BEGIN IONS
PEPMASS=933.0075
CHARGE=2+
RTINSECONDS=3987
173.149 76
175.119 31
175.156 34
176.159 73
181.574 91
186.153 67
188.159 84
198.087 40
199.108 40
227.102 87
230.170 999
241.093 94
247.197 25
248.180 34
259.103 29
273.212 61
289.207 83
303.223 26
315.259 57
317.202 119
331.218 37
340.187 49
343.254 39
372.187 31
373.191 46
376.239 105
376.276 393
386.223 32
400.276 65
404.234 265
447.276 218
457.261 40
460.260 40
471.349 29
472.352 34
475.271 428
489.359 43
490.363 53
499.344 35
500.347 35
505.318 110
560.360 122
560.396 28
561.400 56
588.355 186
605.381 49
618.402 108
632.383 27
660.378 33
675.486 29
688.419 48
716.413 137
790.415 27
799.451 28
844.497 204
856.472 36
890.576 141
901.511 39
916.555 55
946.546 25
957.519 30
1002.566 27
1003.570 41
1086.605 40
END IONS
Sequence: [TMT6plex]-SSAIQM[Oxidation]GTPELEK[TMT6plex]
Confidence: secure
Could also be: none in contention
Mods: a TMT 6/10/11-plex tag on the N-terminus, oxidation on M6 and a TMT 6/10/11-plex tag on K13; Elemental formula: C74[13C]8H139N17[15N]2O27S; Bonds covered: 10 of 12; Organism: Mus musculus; Measured neutral mass: 1864.000 Da; Order taken from the database: G7-T8, P9-E10
Fragment assignments:
199.108  int TP
227.102  int PE
230.170  tag ion
289.207  a1
317.202  b1
340.187  int PEL
376.239  a2
376.276  y1
386.223  b2-H2O
404.234  b2
447.276  a3
457.261  b3-H2O
475.271  b3
505.318  y2
560.360  a4
588.355  b4
618.402  y3
688.419  a5
716.413  b5
799.451  b6-CH4SO
844.497  y5
856.472  b7-CH4SO
957.519  b8-CH4SO
1002.566  y7

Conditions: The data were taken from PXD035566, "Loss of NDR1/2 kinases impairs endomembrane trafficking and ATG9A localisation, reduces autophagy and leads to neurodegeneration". Sampled organism(s): Mus musculus. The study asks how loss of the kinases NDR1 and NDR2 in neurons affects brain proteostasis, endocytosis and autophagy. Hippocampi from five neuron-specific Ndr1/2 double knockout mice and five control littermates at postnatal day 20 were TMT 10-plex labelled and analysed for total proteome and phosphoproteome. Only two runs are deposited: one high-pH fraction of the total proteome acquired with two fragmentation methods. Recorded for this sample: strain: C57BL/6J background; material: hippocampus; time: postnatal day 20; extract: total proteome (phospho-enrichment flow-through), high-pH reversed-phase fraction; tmt mix: 5 control and 5 Ndr1/2 double knockout hippocampi; fraction: high-pH fraction 4. Cleaved with trypsin. Note that the data were acquired on Orbitrap Eclipse with HCD fragmentation.